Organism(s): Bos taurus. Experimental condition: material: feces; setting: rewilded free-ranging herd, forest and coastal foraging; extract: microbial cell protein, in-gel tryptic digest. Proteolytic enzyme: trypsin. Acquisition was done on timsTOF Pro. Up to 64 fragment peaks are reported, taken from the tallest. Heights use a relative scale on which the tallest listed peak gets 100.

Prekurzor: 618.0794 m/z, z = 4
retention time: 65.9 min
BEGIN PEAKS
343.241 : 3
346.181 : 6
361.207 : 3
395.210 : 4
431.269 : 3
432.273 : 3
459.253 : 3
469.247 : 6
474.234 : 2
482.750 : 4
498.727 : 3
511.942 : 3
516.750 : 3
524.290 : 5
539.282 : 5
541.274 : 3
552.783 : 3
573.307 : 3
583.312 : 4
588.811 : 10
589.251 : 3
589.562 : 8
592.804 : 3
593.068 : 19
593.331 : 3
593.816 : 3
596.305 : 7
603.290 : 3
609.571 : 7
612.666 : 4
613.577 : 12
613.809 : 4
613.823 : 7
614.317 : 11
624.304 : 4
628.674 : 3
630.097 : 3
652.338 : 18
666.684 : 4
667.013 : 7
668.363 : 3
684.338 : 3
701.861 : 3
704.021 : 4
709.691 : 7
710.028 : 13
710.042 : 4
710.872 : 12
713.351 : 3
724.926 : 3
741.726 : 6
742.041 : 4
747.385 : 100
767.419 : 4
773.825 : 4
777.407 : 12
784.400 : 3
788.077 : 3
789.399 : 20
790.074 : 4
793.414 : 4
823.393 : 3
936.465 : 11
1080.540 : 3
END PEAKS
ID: (+57.02)-TKLEDHLEGIINIFHQYSVR, 0.30 or TKLEDH(+57.02)LEGIINIFHQYSVR, 0.25 or TK(+57.02)LEDHLEGIINIFHQYSVR, 0.10 or TKLED(+57.02)HLEGIINIFHQYSVR, 0.05
The site of the modification is ambiguous.
Annotated peaks, assuming the first:
524.290  y4
652.338  y5
789.399  y6
395.210  y6^2
936.465  y7
1080.540  b9
710.872  b12^2
767.419  b13^2
511.942  b13^3
573.307  y9-H2O^2
701.861  b12-H2O^2
613.577  p-H2O^4
613.823  p-NH3^4